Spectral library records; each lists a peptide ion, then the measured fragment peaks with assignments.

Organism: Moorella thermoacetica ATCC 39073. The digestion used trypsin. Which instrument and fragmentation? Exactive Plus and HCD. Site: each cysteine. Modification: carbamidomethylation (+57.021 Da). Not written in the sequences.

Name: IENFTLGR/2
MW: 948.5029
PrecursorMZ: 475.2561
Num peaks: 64
69.070 4
70.065 27
72.081 14
74.060 3 imm. T
84.044 7 imm. E-H2O
84.081 19
86.096 100 imm. L/I
87.055 2 imm. N
88.039 2
101.071 4
102.055 5 imm. E
110.071 6
112.086 3 imm. R-NH3
115.086 3
120.080 12 imm. F
129.102 14
130.086 3
136.075 17
143.117 2 internal-LG-CO
147.112 5
158.091 2 y1-NH3
159.091 2
169.132 4
171.112 1 internal-LG
173.128 1
175.118 18 y1
183.148 2
185.164 2
187.143 1
197.127 2
215.137 17 a2
226.117 10
231.112 2 internal-FT-H2O
232.139 3 y2
233.129 2
234.122 2
235.109 3
243.132 9 b2
243.156 2
249.121 1 internal-FT
260.195 3
261.125 2
272.170 17
289.161 2
319.172 2
339.200 3
345.222 3 y3
357.174 2 b3
417.846 1
440.248 2
441.225 2
446.269 6 y4
458.255 2
469.212 7
485.305 11
593.337 4 y5
637.339 2
665.331 5
690.352 2 y6-NH3
707.378 15 y6
800.399 3
819.391 2 y7-NH3
828.392 3
836.420 5 y7
Certainty: 90%

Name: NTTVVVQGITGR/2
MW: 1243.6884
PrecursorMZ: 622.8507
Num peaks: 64
86.097 37 imm. L/I
87.056 4 a1
92.167 4
101.071 12 imm. Q
102.055 6
110.072 12
115.087 36
120.081 4
129.066 4
129.102 10
136.076 6
143.082 37
169.097 5
171.076 14
171.149 4 internal-VV-CO
173.129 10 internal-TV-CO
175.119 16 y1
181.061 3
183.113 4 internal-TV-H2O
188.103 27 a2
198.088 9 b2-H2O
199.072 4 b2-NH3
199.144 6 internal-VV
201.124 12 internal-TV
214.118 8
216.098 51 b2
226.118 4
228.134 4 internal-VQ
232.141 7 y2
255.109 5
272.172 4
281.124 18
282.107 6
282.180 4 internal-TVV-H2O
284.160 5
299.135 54 b3-H2O
300.192 5 internal-TVV
317.145 7 b3
333.188 12 y3
380.193 6
398.203 34 b4-H2O
399.197 4
416.214 8 b4
446.274 4 y4
458.735 4
494.275 4
497.267 5 b5-H2O
503.294 36 y5
515.281 5 b5
559.299 18
613.342 4 y6-H2O
614.326 11
631.352 37 y6
668.329 4
668.829 4
730.421 69 y7
829.489 100 y8
872.418 4
916.462 21
928.557 40 y9
943.448 4
1014.489 5
1029.605 38 y10
1053.518 4
Certainty: 99%

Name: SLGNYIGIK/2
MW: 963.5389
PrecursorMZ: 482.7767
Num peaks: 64
70.066 19
72.081 15
74.061 3
84.045 4
84.081 11 imm. K-NH3
86.097 67 imm. L/I
87.056 7 imm. N
88.040 1
101.071 2
102.055 3
110.071 4
112.087 2
115.087 1
120.081 6
128.107 2
129.066 1
129.102 15 y1-H2O
130.086 4 y1-NH3
136.076 12 imm. Y
143.118 4 internal-LG-CO
147.113 9 y1
155.117 1
157.133 6
158.092 1
159.091 4
169.133 1
171.113 2 internal-LG
172.071 3 internal-GN
173.128 100 a2
175.119 8
185.128 2
185.165 1
197.129 1
200.139 1
201.123 14 b2
204.134 1
223.107 9
226.119 1
240.134 2 b3-H2O
244.134 4
251.102 2
258.144 2 b3
260.196 3 y2
290.113 1
317.218 12 y3
335.134 7 internal-GNY
390.209 3
392.156 2
403.196 2
430.302 4 y4
448.219 2 internal-LGNY
460.214 2
487.262 3
488.213 3
505.240 3
551.255 2
573.299 2
590.315 2
593.363 3 y5
601.295 1
707.410 2 y6
719.347 1
747.406 1 y7-NH3
764.428 26 y7
Certainty: 99%